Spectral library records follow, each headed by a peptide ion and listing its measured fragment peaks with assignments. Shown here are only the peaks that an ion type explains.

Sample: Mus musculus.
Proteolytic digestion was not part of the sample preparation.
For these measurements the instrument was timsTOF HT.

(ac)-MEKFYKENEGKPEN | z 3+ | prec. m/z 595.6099
301.115  10 [int(NEG)]
359.158  21 [y3]
373.132  14 [int(ENE)]
439.237  16 [int(KFY)]
499.734  10 [b7++]
544.277  69 [y5]
556.758  10 [b8++]
568.278  12 [int(EKFY)]
578.262  13 [b4]
589.613  22 [precursor-H2O+++]
589.938  29 [precursor-NH3+++]
590.269  61 [precursor-NH3+++ 13C]
604.281  11 [y10++]
673.319  11 [y6]
677.823  25 [y11++]
733.348  12 [y12-NH3++]
762.367  13 [b12++]
787.354  19 [y7]
797.381  18 [y13-H2O++]
806.386  100 [y13++]
Chance of being right: 99%

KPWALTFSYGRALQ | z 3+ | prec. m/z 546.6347
354.192  6 [y6++]
397.707  8 [y7++]
413.730  7 [b7-H2O++]
471.244  10 [y8++]
483.275  6 [b4]
540.626  8 [precursor-H2O+++]
540.963  16 [precursor-NH3+++]
544.320  100 [y5]
596.353  8 [b5]
679.392  12 [b6-H2O]
697.402  69 [b6]
707.387  83 [y6]
737.417  5 [b13-H2O++]
746.401  27 [b13++]
777.382  10 [y7-NH3]
794.417  62 [y7]
826.465  5 [b7-H2O]
844.479  6 [b7]
913.498  9 [b8-H2O]
931.496  6 [b8]
Chance of being right: 99%

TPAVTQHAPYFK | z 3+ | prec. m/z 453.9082
332.160  12 [int(APY)]
368.187  18 [b7++]
400.223  8 [int(AVTQ)]
420.224  14 [y11+++]
452.254  9 [b5-H2O]
457.243  22 [y3]
496.259  14 [y8++]
524.758  12 [b10-H2O++]
537.280  22 [y4-NH3]
545.788  10 [y9++]
554.300  100 [y4]
572.297  8 [y10-H2O++]
580.311  8 [b6-H2O]
581.314  45 [y10++]
598.326  12 [b6]
607.298  8 [b11++]
608.318  15 [y5-NH3]
625.336  82 [y5]
629.826  15 [y11++]
762.397  17 [y6]
873.428  16 [y7-NH3]
890.448  8 [y7]
991.502  29 [y8]
1090.567  11 [y9]
Chance of being right: 99%